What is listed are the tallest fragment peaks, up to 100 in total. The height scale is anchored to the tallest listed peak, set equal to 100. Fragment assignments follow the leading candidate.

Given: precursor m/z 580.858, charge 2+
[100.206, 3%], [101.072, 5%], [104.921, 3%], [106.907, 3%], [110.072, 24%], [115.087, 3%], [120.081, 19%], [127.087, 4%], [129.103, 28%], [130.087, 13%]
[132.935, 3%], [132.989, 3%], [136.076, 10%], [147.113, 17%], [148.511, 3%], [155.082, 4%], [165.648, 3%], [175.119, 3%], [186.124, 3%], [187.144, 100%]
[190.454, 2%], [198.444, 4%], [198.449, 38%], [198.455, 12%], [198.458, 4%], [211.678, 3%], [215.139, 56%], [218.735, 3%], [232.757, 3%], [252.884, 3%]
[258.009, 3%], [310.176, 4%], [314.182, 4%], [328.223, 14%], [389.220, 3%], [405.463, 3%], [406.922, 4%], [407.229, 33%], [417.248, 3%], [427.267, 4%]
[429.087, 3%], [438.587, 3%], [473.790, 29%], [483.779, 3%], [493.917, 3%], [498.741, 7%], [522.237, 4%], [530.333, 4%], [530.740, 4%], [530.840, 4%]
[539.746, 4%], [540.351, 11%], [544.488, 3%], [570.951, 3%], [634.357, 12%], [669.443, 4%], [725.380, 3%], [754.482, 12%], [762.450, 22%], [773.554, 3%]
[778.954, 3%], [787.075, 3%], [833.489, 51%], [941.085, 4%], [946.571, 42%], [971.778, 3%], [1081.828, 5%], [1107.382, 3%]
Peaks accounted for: y1-H2O (129.10), y1-NH3 (130.09), Imm-Y (136.08), y1 (147.11), a2 (187.14), b2 (215.14), y2 (310.18), int(AKN) (314.18), b3 (328.22), y3-H2O (389.22), y3 (407.23), y7^2 (417.25), int(LAKN) (427.27), y8^2 (473.79), y9^2 (530.33), y5 (634.36), b7 (754.48), y6 (762.45), y7 (833.49), y8 (946.57)
Peptide candidates:
1. TLLAKNLPYK (confidence 0.99)
Modifications: none
Calculated mass: 1159.6965 Da
Share of listed intensity explained: 65%
Cleavages seen: 8 of 9
Neutral mass: 1159.701 Da
Order not fixed by the main ion series: N6-L7

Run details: Organism of origin: Homo sapiens. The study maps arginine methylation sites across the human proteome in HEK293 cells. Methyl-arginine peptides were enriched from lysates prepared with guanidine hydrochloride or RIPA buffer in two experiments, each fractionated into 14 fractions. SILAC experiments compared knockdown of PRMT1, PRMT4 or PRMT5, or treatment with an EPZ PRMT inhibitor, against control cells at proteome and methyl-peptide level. Experimental condition: strain: HEK293; material: cells; fraction: 06. Proteins were proteolysed with trypsin. Acquired with HCD fragmentation.